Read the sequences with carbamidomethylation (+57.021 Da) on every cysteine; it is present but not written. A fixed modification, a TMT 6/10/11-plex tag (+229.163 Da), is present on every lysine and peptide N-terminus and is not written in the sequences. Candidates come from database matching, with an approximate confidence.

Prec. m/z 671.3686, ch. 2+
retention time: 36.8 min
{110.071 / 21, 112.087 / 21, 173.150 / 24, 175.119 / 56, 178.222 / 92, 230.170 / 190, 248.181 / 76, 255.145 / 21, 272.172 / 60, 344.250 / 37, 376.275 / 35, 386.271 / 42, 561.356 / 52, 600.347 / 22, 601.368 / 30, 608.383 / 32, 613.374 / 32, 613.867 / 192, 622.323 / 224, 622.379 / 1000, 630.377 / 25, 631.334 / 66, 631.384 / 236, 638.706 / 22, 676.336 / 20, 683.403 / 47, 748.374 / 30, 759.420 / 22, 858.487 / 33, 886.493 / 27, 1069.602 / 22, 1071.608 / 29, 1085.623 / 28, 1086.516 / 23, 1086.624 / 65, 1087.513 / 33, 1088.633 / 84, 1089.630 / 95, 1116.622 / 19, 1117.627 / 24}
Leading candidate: RVES(+79.97)GGAK
Match confidence: 99%
Modifications: phosphorylation on S4
Formula: C48[13C]8H99N14[15N]2O19P
Theoretical neutral mass: 1340.7219 Da
Mass error: +0.5 ppm
Intensity explained: 46%
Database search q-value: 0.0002
Protein match: Protein CASC3 (Casc3, Q8K3W3)
Annotated peaks:
| m/z | ion |
|---|---|
| 376.28 | y1 |
| 561.36 | y4 |
| 386.27 | b1 |
| 630.38 | y5-H3PO4 |
| 759.42 | y6-H3PO4 |
| 858.49 | y7-H3PO4 |
| 683.40 | b4-H3PO4 |
| 622.38 | prec-H3PO4²⁺ |
| 112.09 | R-NH3 immonium |
| 230.17 | tag ion |

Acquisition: Organism(s): Mus musculus. Phosphoproteomic comparison of IRE1 knockout mouse embryonic fibroblasts with knockout cells re-expressing HA-tagged IRE1, grown in 25 mM glucose medium. Biological replicates of both genotypes were TMT-labelled, pooled and analysed in a single multiplexed run after phosphopeptide enrichment. Conditions of this sample: strain: mouse embryonic fibroblasts; material: cells; medium: 25 mM glucose medium; extract: Fe-NTA phosphopeptide enrichment; mixed genotypes: IRE1 knockout and IRE1 knockout with IRE1-HA re-expression. Peptides were produced with trypsin as the protease. Instrument: Orbitrap Fusion Lumos (fragmentation by HCD).